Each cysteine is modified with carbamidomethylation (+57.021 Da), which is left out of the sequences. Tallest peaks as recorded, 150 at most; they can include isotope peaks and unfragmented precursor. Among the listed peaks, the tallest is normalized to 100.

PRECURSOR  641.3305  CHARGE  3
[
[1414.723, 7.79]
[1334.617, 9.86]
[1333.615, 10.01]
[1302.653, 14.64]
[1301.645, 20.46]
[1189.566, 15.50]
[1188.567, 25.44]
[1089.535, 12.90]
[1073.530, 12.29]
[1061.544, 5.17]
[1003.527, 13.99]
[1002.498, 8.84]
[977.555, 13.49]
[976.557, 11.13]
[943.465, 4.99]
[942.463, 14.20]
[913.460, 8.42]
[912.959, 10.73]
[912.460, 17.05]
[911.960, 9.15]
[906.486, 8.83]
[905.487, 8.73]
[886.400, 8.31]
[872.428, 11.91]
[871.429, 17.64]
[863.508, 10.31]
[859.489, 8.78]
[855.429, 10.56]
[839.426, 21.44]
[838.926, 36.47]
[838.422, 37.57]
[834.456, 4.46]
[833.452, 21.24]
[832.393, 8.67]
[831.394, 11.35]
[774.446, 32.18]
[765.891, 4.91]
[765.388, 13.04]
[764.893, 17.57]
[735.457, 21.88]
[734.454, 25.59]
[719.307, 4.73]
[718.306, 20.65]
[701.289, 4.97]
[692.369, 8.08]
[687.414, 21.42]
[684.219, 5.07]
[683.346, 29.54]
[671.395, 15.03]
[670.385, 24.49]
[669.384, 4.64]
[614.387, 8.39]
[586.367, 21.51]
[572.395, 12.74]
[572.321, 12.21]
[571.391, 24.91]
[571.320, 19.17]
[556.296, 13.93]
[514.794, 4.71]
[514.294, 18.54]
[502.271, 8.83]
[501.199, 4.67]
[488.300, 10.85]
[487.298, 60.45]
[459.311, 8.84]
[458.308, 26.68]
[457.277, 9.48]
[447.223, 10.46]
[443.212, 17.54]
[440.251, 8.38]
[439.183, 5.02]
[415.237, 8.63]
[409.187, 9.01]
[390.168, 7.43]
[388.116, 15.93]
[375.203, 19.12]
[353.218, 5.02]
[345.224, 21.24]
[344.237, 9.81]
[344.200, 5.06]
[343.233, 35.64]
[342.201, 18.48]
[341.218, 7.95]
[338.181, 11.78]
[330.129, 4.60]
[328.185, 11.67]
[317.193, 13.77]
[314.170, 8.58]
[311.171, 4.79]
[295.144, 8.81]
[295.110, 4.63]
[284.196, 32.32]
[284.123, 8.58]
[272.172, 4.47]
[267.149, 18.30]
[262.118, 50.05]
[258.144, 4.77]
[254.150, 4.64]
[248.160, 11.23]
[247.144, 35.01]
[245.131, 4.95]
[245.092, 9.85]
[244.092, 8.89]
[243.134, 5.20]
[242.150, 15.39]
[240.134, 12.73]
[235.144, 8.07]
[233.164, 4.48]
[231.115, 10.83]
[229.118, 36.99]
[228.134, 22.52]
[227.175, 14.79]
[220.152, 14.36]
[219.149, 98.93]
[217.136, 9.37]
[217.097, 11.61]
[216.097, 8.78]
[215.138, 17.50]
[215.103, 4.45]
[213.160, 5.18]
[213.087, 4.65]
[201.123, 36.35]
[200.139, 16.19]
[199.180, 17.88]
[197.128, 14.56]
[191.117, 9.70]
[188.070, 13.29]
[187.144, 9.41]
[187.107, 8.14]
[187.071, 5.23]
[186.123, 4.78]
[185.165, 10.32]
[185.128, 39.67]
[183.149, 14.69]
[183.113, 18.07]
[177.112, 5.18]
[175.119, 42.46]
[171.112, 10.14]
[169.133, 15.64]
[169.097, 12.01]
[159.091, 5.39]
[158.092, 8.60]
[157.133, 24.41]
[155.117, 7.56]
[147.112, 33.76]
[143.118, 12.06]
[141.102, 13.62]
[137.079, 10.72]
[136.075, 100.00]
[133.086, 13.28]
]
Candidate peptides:
#1 VFFNLLDAFYVNNPVK with a sodium ion in place of a proton (+21.982 Da); the site is not settled: 0.90
Protein match: Peptidase M16 domain protein (Cthe_0985, A3DE38); Position in protein: 156-171; Observed mass: 1920.970 Da
Explained peaks: y1 = 147.11, y3 = 343.23, y4 = 457.28, y5 = 571.32, y6 = 670.39, y7 = 833.45, y10 = 1188.57, y11 = 1301.65, y12 = 1414.72, y13^2 = 764.89, y14^2 = 838.42, y15^2 = 911.96, b2 = 247.14, b7 = 871.43, b8 = 942.46, b9 = 1089.54, y4-NH3 = 440.25, a2 = 219.15, a9 = 1061.54, internal NPV = 311.17, internal NLL = 341.22, internal FNL = 375.20, internal FFN = 409.19, Y immonium = 136.08, Y immonium 13C = 137.08, a2 13C = 220.15, y3 13C = 344.24, y5 13C = 572.32, y6 13C = 671.40, y13^2 13C = 765.39, y13^2 13C2 = 765.89, y7 13C = 834.46, y14^2 13C = 838.93, y14^2 13C2 = 839.43, b7 13C = 872.43, y15^2 13C = 912.46, y15^2 13C2 = 912.96, y15^2 13C3 = 913.46, b8 13C = 943.47, y10 13C = 1189.57, y11 13C = 1302.65

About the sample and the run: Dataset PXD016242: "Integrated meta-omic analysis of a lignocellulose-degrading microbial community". Sample details: organism: SEM1b microbial consortium (Ruminiclostridium thermocellum, Coprothermobacter proteolyticus, Methanothermobacter thermautotrophicus and others); material: cells from culture; medium: spruce cellulose medium; time: 18 h. The proteins underwent trypsin digestion. Fragment spectra were generated by HCD and measured on Q Exactive.